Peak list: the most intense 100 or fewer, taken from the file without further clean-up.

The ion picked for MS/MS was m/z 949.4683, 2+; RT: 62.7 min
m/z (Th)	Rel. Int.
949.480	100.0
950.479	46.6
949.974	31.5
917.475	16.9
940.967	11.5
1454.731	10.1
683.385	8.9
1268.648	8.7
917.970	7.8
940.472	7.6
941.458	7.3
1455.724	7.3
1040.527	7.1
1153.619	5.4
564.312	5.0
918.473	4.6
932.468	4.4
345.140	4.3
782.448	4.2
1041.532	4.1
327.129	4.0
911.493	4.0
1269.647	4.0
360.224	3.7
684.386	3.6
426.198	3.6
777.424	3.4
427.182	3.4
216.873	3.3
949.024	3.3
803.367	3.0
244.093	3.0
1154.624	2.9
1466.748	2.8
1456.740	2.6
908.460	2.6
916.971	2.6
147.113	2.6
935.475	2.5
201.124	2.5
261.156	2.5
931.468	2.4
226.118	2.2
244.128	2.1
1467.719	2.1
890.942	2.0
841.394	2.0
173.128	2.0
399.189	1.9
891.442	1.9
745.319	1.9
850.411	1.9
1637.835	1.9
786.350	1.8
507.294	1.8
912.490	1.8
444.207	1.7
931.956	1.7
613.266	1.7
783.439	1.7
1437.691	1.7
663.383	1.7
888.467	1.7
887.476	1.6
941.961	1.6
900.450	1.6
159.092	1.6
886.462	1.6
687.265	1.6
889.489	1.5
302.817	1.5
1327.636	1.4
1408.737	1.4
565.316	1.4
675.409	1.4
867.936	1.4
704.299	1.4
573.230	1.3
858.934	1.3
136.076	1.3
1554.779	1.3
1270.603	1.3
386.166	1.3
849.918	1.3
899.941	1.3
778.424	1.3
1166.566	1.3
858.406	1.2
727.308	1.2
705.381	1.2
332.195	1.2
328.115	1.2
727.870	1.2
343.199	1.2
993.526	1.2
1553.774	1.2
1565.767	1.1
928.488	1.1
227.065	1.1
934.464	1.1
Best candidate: QDTVWDIEEVPRPEGK (confidence 0.99)
PTMs: none; Chemical formula: C83H128N22O29; Mass error: +0.2 ppm; Share of listed intensity explained: 30%; Bonds covered: 11 of 15; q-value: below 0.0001
Annotated peaks: 147.113 (y1), 683.385 (y6), 782.448 (y7), 911.493 (y8), 1040.527 (y9), 1153.619 (y10), 1268.648 (y11), 1454.731 (y12), 727.870 (y12 2+), 1553.774 (y13), 244.093 (b2), 345.140 (b3), 444.207 (b4), 745.319 (b6), 858.406 (b7), 1565.767 (b13), 1437.691 (y12-NH3), 1637.835 (y14-NH3), 227.065 (b2-NH3), 327.129 (b3-H2O), 328.115 (b3-NH3), 426.198 (b4-H2O), 427.182 (b4-NH3), 613.266 (b5-NH3), 727.308 (b6-H2O), 940.472 (prec-H2O 2+), 940.967 (prec-NH3 2+), 173.128 (TV-CO internal), 201.124 (TV internal), 159.092 (imm. W), 684.386 (y6 iso1), 912.490 (y8 iso1), 1041.532 (y9 iso1), 1154.624 (y10 iso1), 1269.647 (y11 iso1), 1455.724 (y12 iso1), 1554.779 (y13 iso1)

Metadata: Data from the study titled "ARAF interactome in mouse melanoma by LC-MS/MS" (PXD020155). Source organism: Mus musculus. Recorded for this sample: strain: NRAS-mutated mouse melanoma cells; material: cultured melanoma cells; medium: HAM F-12 with 10% fetal bovine serum; extract: anti-ARAF immunoprecipitation, on-bead tryptic digest. Peptides were generated by digestion with trypsin. MS instrument: Q Exactive HF-X | fragmentation: HCD.